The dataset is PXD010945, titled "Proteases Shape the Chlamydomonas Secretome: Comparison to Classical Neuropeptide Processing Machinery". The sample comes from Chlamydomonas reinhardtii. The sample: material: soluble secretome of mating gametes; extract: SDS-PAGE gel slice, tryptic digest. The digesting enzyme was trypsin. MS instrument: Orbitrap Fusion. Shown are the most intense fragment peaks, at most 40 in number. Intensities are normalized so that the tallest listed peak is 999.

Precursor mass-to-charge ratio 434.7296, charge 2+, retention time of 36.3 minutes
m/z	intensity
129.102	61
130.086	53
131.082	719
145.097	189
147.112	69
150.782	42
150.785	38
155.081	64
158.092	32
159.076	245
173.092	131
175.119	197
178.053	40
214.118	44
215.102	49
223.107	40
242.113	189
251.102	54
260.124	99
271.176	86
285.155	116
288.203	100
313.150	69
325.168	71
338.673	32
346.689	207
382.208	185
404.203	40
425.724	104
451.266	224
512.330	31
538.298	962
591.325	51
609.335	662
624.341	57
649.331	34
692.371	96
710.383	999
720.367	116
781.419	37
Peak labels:
- a2, 131.082
- internal-AT-CO, 145.097
- internal-AT-H2O, 155.081
- y1-NH3, 158.092
- b2, 159.076
- internal-AT, 173.092
- y1, 175.119
- internal-SY-CO, 223.107
- b3-H2O, 242.113
- internal-SY, 251.102
- b3, 260.124
- y2-NH3, 271.176
- y2, 288.203
- b4-H2O, 313.150
- y6-H2O^2, 346.689
- y7-H2O^2, 382.208
- p-H2O^2, 425.724
- y3, 451.266
- y4, 538.298
- y5-H2O, 591.325
- y5, 609.335
- y6-H2O, 692.371
- y6, 710.383
- y7, 781.419
Best candidate: SATASYLR [0.99]
Mods: none
Formula: C37H61N11O13
Precursor mass error: -0.4 ppm
Bond coverage: 7 of 7
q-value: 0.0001